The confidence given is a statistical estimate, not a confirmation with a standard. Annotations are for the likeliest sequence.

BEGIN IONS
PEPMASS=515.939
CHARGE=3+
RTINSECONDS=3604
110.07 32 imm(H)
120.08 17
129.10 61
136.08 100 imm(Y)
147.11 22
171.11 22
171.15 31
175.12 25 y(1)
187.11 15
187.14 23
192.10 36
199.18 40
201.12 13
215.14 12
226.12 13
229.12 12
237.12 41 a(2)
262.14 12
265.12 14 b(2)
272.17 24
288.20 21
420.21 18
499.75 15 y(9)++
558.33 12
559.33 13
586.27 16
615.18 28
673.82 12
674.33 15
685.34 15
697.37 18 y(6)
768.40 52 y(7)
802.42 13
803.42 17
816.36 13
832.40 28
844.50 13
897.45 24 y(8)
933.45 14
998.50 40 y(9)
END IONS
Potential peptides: {"YTGIITEANGTIHR": "90%"}
Modified residues: none
Share of listed intensity explained: 37%
Backbone bonds with an ion: 6 of 13

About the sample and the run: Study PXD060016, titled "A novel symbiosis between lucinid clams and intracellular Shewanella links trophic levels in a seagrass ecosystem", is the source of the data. Metaproteomic study of gill tissue from the lucinid clam Loripes orbiculatus collected in intertidal seagrass meadows at two sites, characterising the sulfur-oxidizing symbiont and a novel intracellular Shewanella symbiont. Twenty specimens (10 per site) were analysed. The sample: organism: Loripes orbiculatus with symbionts (Candidatus Thiodiazotropha taylori, Shewanella sp.); material: gill tissue; setting: intertidal seagrass sediment. Enzyme: trypsin. Instrument: Q Exactive HF (fragmentation by HCD).